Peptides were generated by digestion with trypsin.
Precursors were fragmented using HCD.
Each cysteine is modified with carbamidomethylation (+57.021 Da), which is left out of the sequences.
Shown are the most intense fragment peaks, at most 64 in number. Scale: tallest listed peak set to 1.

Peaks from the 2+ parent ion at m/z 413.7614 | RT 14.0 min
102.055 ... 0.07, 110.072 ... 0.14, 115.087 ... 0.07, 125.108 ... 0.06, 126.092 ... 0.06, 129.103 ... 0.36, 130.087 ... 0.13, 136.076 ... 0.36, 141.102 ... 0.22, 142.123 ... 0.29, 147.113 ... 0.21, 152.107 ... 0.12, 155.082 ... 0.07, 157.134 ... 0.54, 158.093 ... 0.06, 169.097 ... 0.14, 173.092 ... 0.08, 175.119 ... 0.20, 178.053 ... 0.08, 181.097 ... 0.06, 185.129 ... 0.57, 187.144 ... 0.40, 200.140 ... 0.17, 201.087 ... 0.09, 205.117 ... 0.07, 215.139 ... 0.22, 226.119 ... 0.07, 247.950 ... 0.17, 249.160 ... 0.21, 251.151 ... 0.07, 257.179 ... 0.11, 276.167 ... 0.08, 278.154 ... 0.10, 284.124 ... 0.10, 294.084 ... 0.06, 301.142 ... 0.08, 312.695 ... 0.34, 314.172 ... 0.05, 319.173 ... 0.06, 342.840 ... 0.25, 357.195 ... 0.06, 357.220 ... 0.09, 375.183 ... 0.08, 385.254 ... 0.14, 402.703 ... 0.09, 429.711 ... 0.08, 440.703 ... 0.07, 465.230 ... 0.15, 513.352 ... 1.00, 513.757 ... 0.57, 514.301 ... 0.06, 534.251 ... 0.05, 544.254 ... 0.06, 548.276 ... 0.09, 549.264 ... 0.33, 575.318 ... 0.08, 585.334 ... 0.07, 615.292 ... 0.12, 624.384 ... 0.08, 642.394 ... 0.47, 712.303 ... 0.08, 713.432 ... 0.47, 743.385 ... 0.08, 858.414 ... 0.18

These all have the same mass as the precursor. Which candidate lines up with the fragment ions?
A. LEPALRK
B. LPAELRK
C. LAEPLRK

C (LAEPLRK).

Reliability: 0.95
Peak annotations: imm. E (102.055) | y1-H2O+ (129.103) | y1-NH3+ (130.087) | y1+ (147.113) | a2+ (157.134) | b2+ (185.129) | y4++ (257.179) | y5-H2O++ (312.695) | b3+ (314.172) | y6++ (357.220) | y4+ (513.352) | y5-H2O+ (624.384) | y5+ (642.394) | y6+ (713.432)
Further peaks fit a co-eluting peptide: LTPADKAEHMK (3+), giving b2+ (215.139) | y2+ (278.154) | y4+ (544.254) | y5+ (615.292) | y6+ (743.385) | y7+ (858.414)